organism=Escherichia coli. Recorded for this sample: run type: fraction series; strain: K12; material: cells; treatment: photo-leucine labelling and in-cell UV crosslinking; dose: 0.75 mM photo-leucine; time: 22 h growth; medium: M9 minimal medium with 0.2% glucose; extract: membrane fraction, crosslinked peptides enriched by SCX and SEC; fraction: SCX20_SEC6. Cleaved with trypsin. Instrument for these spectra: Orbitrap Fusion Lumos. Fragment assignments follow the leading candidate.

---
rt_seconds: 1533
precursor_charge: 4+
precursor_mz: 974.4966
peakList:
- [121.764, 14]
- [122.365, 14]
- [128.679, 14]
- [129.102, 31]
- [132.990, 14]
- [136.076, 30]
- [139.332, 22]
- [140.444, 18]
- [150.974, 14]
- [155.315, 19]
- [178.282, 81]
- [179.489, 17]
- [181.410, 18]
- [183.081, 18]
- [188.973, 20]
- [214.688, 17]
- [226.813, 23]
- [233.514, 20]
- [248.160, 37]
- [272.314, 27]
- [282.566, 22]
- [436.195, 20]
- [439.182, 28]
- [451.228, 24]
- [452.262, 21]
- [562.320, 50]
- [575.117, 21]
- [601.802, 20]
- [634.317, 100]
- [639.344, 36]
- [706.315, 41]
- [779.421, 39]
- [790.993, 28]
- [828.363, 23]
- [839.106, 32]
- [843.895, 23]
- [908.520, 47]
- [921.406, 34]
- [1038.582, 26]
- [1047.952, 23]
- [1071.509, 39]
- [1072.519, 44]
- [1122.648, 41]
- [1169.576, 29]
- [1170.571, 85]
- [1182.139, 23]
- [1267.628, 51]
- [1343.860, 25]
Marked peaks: 248.16 -> y2 +TK, 562.32 -> y5 +TNV, 1170.57 -> y12, 1267.63 -> y13 +P, 634.32 -> y13^2+, 1072.52 -> y21^2+, 1169.58 -> y23^2+ +PP, 639.34 -> b7, 908.52 -> b10 +GIV, 1122.65 -> b12 +IT, 779.42 -> b16^2+, 129.10 -> y1-H2O, 436.20 -> int(PSHN), 439.18 -> int(PPED), 136.08 -> imm Y
Proposed peptide: KGGPLADGIVITPSHNPPEDGGIKYNPPNGGPADTNVTK
Est. probability: 0.60
Could also be: none of these, probability 0.40
Precursor neutral mass: 3893.957 Da